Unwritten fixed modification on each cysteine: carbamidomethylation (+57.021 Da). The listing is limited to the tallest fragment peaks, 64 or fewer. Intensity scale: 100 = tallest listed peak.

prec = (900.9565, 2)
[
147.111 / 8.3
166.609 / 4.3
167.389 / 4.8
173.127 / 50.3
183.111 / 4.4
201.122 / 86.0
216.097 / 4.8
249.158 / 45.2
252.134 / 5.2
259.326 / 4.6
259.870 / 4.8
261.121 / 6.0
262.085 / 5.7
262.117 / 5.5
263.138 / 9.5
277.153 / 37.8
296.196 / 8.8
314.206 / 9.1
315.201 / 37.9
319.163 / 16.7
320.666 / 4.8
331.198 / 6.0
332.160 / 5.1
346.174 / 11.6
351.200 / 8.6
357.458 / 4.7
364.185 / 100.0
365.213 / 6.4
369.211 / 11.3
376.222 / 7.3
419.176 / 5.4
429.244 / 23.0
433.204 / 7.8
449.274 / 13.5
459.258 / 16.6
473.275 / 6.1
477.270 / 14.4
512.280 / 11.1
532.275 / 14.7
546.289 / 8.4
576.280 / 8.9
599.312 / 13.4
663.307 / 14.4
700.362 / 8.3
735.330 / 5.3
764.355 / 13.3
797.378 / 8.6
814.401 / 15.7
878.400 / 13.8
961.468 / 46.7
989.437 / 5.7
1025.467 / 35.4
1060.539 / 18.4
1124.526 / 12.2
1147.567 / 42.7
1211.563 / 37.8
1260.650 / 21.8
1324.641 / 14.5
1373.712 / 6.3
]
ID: TVYILSVFNTSM(ox)NPAK
Estimated probability: 99%
Modifications: oxidation on M12
Chemical formula: C81H129N19O25S
Calculated monoisotopic mass: 1799.9128 Da
Precursor error: -7.9 ppm
Explained intensity: 84%
From protein: Plasmid stabilization system (Fjoh_2399, A5FH85)
Location: 79-94
Species: Flavobacterium johnsoniae
Stretches of unproven order: T1-V2, P14-A15
Identified fragments:
[
147.111 / 8.3 (y1)
166.609 / 4.3 (none)
167.389 / 4.8 (none)
173.127 / 50.3 (a2)
183.111 / 4.4 (b2-H2O)
201.122 / 86.0 (b2)
216.097 / 4.8 (int(NT))
249.158 / 45.2 (int(YI-CO))
252.134 / 5.2 (none)
259.326 / 4.6 (none)
259.870 / 4.8 (none)
261.121 / 6.0 (none)
262.085 / 5.7 (int(M(ox)N))
262.117 / 5.5 (int(FN))
263.138 / 9.5 (int(VY))
277.153 / 37.8 (int(YI))
296.196 / 8.8 (int(ILS-H2O))
314.206 / 9.1 (int(ILS))
315.201 / 37.9 (y3)
319.163 / 16.7 (none)
320.666 / 4.8 (none)
331.198 / 6.0 (none)
332.160 / 5.1 (none)
346.174 / 11.6 (b3-H2O)
351.200 / 8.6 (none)
357.458 / 4.7 (none)
364.185 / 100.0 (b3)
365.213 / 6.4 (none)
369.211 / 11.3 (none)
376.222 / 7.3 (int(VYI))
419.176 / 5.4 (none)
429.244 / 23.0 (y4)
433.204 / 7.8 (none)
449.274 / 13.5 (a4)
459.258 / 16.6 (b4-H2O)
473.275 / 6.1 (none)
477.270 / 14.4 (b4)
512.280 / 11.1 (y5-CH4SO)
532.275 / 14.7 (none)
546.289 / 8.4 (none)
576.280 / 8.9 (y5)
599.312 / 13.4 (y6-CH4SO)
663.307 / 14.4 (y6)
700.362 / 8.3 (y7-CH4SO)
735.330 / 5.3 (none)
764.355 / 13.3 (y7)
797.378 / 8.6 (none)
814.401 / 15.7 (y8-CH4SO)
878.400 / 13.8 (y8)
961.468 / 46.7 (y9-CH4SO)
989.437 / 5.7 (none)
1025.467 / 35.4 (y9)
1060.539 / 18.4 (y10-CH4SO)
1124.526 / 12.2 (y10)
1147.567 / 42.7 (y11-CH4SO)
1211.563 / 37.8 (y11)
1260.650 / 21.8 (y12-CH4SO)
1324.641 / 14.5 (y12)
1373.712 / 6.3 (none)
]

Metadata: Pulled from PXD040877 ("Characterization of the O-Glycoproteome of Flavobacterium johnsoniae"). The sample is from Flavobacterium johnsoniae UW101. The proteins were cleaved with trypsin. Spectra were acquired on Orbitrap Fusion Lumos.